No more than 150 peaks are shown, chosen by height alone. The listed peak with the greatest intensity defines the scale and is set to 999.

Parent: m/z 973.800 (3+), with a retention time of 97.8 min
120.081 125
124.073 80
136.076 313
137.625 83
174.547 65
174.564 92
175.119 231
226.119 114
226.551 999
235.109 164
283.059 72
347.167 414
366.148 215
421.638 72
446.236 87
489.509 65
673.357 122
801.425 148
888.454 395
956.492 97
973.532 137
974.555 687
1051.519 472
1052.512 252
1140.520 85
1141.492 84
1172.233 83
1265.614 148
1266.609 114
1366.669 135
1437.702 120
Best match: YAMIFEGVNDIGTAATDVYSQQVVGDR (confidence 99%)
PTMs: none; Formula: C127H195N33O44S; Explained intensity: 51%; Backbone bonds with an ion: 12 of 26; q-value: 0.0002; Order not fixed by the main ion series: Y1-A2, I4-A14, D17-V18, Q22-V23, G25-D26
Peak assignments:
175.119 → y1 +R
347.167 → y3 +GD
446.236 → y4 +V
673.357 → y6 +QV
801.425 → y7 +Q
888.454 → y8 +S
1051.519 → y9 +Y
1265.614 → y11 +DV
1366.669 → y12 +T
1437.702 → y13 +A
235.109 → b2 +YA
366.148 → b3 +M
120.081 → Imm-F
136.076 → Imm-Y
1266.609 → y11 isotope

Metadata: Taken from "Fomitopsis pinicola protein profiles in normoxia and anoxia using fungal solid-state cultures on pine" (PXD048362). The sample was sourced from Fomitopsis pinicola. The proteins were cleaved with trypsin. Instrument: Orbitrap Exploris 480.